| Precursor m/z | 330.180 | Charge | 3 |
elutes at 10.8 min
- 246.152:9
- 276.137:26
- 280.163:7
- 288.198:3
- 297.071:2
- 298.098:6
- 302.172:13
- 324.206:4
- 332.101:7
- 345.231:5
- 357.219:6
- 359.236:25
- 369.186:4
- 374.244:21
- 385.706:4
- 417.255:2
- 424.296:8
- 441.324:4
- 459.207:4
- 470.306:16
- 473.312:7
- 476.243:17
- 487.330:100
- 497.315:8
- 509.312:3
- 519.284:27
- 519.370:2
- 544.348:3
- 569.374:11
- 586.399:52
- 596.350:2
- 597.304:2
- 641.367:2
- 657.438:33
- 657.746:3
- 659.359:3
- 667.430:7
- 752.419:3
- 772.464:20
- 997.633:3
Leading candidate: SEDAVKARL
Certainty: 99%
Elemental formula: C41H73N13O15
Calculated mass: 987.5349 Da
Intensity explained: 55%
Cleavages seen: 6 of 8
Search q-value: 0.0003
Taxon: Homo sapiens
Measured neutral mass: 987.518 Da
Order not shown by the fragments: S1-E2, R8-L9
Fragment annotation: {"y4": 487.330, "y5": 586.399, "y6": 657.438, "y3": 359.236, "y7": 772.464, "y4-NH3": 470.306, "y5-NH3": 569.374, "b3": 332.101, "y2": 288.198}

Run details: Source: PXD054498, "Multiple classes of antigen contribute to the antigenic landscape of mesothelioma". This one is from Homo sapiens. A protease was not used on the sample before the peptides were measured. These spectra were measured on Bruker Daltonics timsTOF series.